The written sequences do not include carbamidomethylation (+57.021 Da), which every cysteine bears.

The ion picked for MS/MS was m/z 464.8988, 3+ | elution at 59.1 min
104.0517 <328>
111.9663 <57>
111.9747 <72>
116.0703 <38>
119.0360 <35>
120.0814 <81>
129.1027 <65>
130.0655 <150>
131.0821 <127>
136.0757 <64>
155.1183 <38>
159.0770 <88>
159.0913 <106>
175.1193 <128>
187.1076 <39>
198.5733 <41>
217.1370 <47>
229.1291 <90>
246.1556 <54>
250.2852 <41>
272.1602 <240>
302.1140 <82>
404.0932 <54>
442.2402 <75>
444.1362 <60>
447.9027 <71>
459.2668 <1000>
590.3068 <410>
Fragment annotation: y1 +R = 175.1193, y2 +A = 246.1556, y5 +GGV = 459.2668, y6 +M = 590.3068, b2 +SA = 159.0770, b3 +I = 272.1602, y2-NH3 = 229.1291, y5-NH3 = 442.2402, a2 = 131.0821, internal WD = 302.1140, M immonium = 104.0517, W immonium = 159.0913
Sequence: SAIMWDVMGGVAR (confident)
Mods: none
Molecular formula: C60H97N17O17S2
Calculated monoisotopic mass: 1391.6690 Da
Share of listed intensity explained: 74%
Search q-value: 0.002
Source protein: Urocanate hydratase (hutU, S5ZXF6)

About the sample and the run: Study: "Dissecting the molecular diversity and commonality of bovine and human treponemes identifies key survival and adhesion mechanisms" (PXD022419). Recorded for this sample: organism: Treponema pedis; material: cell pellet. Protein digestion was performed with trypsin. Note that the instrument was Q Exactive.